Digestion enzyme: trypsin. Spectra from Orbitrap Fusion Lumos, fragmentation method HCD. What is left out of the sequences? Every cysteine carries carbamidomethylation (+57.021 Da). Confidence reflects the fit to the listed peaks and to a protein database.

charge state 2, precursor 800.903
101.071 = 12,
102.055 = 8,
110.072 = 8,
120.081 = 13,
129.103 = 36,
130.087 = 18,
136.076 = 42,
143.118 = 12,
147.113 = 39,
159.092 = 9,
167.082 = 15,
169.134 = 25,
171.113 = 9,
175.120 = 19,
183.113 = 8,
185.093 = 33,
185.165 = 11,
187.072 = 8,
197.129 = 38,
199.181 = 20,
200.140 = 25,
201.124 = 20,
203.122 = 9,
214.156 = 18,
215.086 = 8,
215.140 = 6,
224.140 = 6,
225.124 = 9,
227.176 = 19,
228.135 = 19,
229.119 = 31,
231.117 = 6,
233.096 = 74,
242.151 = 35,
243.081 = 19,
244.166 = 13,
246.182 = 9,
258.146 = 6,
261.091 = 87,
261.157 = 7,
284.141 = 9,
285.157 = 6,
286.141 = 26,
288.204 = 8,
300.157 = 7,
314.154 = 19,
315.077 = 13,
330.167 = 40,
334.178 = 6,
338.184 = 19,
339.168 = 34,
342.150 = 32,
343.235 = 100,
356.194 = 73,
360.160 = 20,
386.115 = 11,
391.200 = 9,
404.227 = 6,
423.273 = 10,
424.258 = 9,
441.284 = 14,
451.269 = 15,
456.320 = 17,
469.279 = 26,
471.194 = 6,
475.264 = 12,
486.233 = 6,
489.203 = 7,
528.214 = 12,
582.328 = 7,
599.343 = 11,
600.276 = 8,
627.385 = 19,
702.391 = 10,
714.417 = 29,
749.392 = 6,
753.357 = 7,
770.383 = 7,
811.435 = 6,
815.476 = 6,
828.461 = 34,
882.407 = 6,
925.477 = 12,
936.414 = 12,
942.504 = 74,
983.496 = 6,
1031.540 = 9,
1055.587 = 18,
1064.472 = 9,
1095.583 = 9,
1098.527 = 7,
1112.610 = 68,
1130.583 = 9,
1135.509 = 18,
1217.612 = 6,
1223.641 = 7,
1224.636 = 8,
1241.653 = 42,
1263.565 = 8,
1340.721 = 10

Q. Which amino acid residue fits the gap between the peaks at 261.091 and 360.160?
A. The gap amounts to 99.069; the matching residue is valine (V) at residue mass 99.068.

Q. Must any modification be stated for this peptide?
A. Nope.

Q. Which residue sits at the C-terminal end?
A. Lysine, written K.

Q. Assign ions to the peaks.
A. {"147.113": "y1 +K", "246.182": "y2 +V", "343.235": "y3 +P", "456.320": "y4 +L", "627.385": "y6 +GN", "714.417": "y7 +S", "828.461": "y8 +N", "942.504": "y9 +N", "1055.587": "y10 +L", "1112.610": "y11 +G", "1241.653": "y12 +E", "1340.721": "y13 +V", "261.091": "b2 +EM", "360.160": "b3 +V", "489.203": "b4 +E", "129.103": "y1-H2O", "130.087": "y1-NH3", "811.435": "y8-NH3", "925.477": "y9-NH3", "1095.583": "y11-NH3", "1223.641": "y12-H2O", "1224.636": "y12-NH3", "243.081": "b2-H2O", "342.150": "b3-H2O", "471.194": "b4-H2O", "528.214": "b5-H2O", "102.055": "a1", "233.096": "a2", "143.118": "internal GL-CO", "169.134": "internal PV-CO", "171.113": "internal GL", "187.072": "internal EG", "197.129": "internal PV", "200.140": "internal LN-CO", "201.124": "internal VE-CO", "203.122": "internal MV-CO", "228.135": "internal LN", "229.119": "internal VE", "231.117": "internal MV", "285.157": "internal GLN", "286.141": "internal VEG", "300.157": "internal EGL", "424.258": "internal NLPV"}

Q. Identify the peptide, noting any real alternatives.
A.
1. EMVEGLNNSGNLPVK 99%